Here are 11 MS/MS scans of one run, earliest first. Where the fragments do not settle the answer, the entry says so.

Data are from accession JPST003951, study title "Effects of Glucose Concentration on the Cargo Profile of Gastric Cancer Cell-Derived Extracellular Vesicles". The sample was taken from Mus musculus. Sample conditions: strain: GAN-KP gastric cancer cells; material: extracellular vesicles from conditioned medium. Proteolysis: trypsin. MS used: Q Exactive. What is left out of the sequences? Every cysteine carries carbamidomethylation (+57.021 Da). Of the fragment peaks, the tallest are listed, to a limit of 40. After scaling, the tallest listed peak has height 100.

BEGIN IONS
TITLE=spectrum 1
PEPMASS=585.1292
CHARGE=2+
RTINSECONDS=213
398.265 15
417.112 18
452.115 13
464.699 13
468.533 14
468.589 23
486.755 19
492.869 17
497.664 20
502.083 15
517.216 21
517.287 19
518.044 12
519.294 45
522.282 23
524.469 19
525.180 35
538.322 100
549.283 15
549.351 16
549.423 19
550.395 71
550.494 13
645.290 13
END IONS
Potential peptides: no confident match

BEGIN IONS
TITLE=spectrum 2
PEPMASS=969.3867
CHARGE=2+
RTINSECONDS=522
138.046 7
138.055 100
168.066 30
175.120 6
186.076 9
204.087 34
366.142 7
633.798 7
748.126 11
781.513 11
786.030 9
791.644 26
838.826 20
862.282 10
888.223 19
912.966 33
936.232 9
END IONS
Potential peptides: no reliable match

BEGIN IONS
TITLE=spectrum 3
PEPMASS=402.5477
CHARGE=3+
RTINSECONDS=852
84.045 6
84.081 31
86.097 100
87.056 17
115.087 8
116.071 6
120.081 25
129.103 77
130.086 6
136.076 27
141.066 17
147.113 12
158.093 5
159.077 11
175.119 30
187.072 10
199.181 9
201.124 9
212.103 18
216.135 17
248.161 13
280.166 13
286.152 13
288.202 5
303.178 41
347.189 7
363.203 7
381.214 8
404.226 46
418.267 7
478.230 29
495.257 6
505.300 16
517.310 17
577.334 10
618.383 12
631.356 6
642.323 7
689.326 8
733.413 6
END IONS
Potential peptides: not identified

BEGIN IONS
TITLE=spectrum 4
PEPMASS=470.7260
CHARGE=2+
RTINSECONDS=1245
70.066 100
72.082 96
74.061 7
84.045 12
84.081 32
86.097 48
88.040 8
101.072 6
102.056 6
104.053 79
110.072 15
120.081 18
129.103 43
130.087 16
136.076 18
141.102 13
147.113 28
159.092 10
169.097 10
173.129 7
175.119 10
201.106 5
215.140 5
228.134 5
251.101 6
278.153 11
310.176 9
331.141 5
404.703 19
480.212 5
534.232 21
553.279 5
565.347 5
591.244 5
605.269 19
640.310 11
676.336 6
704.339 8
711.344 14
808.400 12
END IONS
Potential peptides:
#1 SASFSQGTR (confidence 0.25)
#2 anything else (confidence 0.75)
Peaks accounted for: 120.081 = imm(F), 84.045 = imm(Q-NH3), 175.119 = y1, 74.061 = imm(T), 101.072 = imm(Q), 591.244 = b6-NH3, 480.212 = b5

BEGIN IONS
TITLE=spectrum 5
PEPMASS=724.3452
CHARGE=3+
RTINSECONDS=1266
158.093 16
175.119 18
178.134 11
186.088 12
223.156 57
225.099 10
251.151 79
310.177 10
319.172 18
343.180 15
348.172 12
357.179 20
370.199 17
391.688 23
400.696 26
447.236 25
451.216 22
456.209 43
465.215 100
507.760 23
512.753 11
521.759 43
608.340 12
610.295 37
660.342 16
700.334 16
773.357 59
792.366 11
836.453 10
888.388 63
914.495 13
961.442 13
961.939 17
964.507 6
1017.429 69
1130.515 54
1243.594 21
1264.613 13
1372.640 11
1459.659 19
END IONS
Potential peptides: not identified

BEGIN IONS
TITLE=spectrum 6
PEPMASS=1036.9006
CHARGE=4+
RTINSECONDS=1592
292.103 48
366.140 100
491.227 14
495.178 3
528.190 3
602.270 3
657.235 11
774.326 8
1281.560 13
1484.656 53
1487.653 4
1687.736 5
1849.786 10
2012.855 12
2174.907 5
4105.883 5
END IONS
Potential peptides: none found

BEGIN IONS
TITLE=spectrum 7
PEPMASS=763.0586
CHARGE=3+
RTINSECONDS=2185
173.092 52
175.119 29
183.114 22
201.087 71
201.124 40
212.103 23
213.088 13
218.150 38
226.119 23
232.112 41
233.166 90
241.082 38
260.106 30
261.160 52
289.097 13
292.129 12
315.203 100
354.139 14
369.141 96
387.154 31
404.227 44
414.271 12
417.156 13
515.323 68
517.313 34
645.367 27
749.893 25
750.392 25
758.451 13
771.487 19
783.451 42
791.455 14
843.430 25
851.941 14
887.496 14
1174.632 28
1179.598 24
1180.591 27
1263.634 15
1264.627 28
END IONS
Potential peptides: no confident match

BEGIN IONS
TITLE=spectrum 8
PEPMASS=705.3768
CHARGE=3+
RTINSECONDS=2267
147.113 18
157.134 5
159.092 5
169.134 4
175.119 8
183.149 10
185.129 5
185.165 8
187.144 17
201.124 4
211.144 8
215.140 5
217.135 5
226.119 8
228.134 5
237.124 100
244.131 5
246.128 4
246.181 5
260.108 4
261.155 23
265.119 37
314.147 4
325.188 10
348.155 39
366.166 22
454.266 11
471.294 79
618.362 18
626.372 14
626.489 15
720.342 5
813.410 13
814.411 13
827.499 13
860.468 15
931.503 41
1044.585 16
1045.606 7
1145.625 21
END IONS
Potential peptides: unassigned

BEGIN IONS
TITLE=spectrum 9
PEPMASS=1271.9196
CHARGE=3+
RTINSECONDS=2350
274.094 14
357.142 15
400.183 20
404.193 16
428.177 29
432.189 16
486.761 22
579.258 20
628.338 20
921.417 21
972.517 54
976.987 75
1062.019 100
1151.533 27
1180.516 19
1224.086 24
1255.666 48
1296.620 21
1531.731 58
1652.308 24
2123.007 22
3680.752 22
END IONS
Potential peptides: unidentified

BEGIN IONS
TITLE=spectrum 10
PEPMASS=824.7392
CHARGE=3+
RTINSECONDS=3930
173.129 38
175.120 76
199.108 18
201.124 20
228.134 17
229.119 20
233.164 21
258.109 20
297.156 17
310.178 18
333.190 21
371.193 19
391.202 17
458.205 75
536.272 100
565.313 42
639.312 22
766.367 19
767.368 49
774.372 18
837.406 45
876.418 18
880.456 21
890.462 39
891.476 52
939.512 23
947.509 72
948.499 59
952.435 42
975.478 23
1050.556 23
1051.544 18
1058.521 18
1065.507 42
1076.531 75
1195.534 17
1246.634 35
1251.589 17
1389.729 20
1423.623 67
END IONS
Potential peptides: not identified

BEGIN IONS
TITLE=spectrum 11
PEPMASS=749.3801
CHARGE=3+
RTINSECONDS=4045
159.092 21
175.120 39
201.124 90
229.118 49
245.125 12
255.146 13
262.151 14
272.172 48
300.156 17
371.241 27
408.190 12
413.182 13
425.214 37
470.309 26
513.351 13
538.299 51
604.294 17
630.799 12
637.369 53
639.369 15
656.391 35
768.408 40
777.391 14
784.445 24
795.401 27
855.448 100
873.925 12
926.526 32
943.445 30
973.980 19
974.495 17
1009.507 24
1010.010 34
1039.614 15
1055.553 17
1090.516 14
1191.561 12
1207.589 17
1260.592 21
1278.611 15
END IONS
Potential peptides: unknown